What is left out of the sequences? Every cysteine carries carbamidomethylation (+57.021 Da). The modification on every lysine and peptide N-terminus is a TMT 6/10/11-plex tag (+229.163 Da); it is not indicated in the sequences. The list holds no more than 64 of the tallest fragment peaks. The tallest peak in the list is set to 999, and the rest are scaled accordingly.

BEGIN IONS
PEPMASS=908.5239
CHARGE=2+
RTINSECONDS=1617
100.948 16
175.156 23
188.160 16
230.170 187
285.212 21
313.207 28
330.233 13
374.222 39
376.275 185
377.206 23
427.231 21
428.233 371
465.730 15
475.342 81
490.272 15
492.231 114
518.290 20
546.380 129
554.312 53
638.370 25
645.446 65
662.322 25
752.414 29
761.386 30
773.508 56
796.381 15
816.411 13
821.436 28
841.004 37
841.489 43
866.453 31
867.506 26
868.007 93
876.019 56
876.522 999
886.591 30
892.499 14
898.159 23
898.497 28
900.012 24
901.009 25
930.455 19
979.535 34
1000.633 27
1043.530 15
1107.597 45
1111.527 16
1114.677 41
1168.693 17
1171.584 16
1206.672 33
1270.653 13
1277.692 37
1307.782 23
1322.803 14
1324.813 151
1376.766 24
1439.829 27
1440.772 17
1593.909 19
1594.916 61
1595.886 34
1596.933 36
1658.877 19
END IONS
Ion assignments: y1 +K (376.275); y2 +V (475.342); y3 +A (546.380); y4 +V (645.446); y5 +Q (773.508); y6 +L (886.591); y7 +N (1000.633); y8 +N (1114.677); y10 +PL (1324.813); y11 +D (1439.829); b1 +M[Oxidation] (377.206); b2 +D (492.231); b5 +PLN (816.411); b6 +N (930.455); b7 +L (1043.530); b8 +Q (1171.584); b9 +V (1270.653); b11 +AV (1440.772); y10-NH3 (1307.782); b2-CH4SO (428.233); b4-CH4SO (638.370); b5-CH4SO (752.414); b6-CH4SO (866.453); b7-CH4SO (979.535); b8-CH4SO (1107.597); b9-CH4SO (1206.672); b11-CH4SO (1376.766); p-CH4SO++ (876.522); p-NH3++ (900.012); intact tag (230.170)
First choice: M[Oxidation]DPLNNLQVAVK
Match probability: 99%
Alternatives: n/a
PTMs: oxidation on M1
Calculated monoisotopic mass: 1815.0330 Da
Precursor mass error: +0.1 ppm
Intensity explained: 74%
Organism: Gallus gallus
Precursor neutral mass: 1815.033 Da
Order not fixed by the main ion series: P3-L4

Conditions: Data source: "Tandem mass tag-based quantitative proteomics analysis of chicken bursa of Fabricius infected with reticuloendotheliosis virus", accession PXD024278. Sample species: Gallus gallus. The proteins were cleaved with trypsin. These are HCD spectra acquired on Q Exactive Plus.